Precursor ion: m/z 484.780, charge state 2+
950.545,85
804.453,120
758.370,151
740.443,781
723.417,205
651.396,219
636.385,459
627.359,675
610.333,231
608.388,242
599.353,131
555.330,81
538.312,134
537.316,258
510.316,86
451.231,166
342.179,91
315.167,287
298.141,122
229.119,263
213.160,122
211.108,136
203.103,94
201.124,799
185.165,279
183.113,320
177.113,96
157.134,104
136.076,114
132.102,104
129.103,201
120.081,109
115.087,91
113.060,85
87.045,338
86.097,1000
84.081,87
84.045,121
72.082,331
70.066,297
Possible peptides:
1) EVIGRVPQA (99%)
PTMs: none
Molecular formula: C42H73N13O13
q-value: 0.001
Protein: Methylmalonate-semialdehyde/malonate-semialdehyde dehydrogenase [acylating], mitochondrial (ALDH6A1, Q02252)
Taxon: Homo sapiens
Neutral mass: 967.545 Da
Peak annotations: 70.07 imm. P | 72.08 imm. V | 84.05 imm. E-H2O | 86.10 imm. L/I | 185.17 int(VI-CO) | 201.12 a(2) | 211.11 b(2)-H2O | 213.16 int(VI) | 229.12 b(2) | 298.14 y(3)-NH3 | 315.17 y(3) | 537.32 b(5)-H2O | 555.33 b(5) | 610.33 y(6)-NH3 | 627.36 y(6) | 636.39 b(6)-H2O | 723.42 y(7)-NH3 | 740.44 y(7)

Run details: Sample species: Homo sapiens. The sample: material: xenograft tumor from NSG mouse; clinical group: acute myeloid leukemia; extract: MHC class I peptides. Enzyme field: none; sample not digested. The instrument used was Q Exactive HF.